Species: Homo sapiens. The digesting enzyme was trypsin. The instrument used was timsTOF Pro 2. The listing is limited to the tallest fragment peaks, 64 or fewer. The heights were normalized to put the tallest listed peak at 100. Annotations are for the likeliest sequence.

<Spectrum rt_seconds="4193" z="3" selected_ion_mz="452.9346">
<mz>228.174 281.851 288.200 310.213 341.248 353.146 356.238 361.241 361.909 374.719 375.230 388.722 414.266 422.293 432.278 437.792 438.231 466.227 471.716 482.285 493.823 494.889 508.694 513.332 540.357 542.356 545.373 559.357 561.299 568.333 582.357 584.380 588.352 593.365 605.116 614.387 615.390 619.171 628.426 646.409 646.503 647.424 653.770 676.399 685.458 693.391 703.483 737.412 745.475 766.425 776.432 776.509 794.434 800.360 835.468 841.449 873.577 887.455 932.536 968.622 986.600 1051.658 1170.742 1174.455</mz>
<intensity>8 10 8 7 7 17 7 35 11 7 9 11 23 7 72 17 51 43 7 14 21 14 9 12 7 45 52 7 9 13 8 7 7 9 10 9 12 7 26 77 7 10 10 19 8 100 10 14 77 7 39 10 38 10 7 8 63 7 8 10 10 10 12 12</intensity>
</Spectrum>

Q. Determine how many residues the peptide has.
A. 13 residues in total.

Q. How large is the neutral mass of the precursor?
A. Computed: 1355.782 Da. Method: (m/z − 1.00728) × 3.

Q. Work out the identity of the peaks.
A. y_3 +TLK = 361.241; y_4 +A = 432.278; y_5 +L = 545.373; y_6 +T = 646.409; y_7 +V = 745.475; y_8 +K = 873.577; y_9(2+) +I = 493.823; y_10(2+) +P = 542.356; y_10(3+) = 361.909; y_11 +S = 1170.742; y_12(2+) +G = 614.387; y_4-H2O = 414.266; b_4-H2O = 353.146; b_5-H2O = 466.227; b_7-H2O = 693.391; b_8-H2O = 794.434

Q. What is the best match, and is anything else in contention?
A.
1. EGSPIKVTLATLK (prob. 0.90)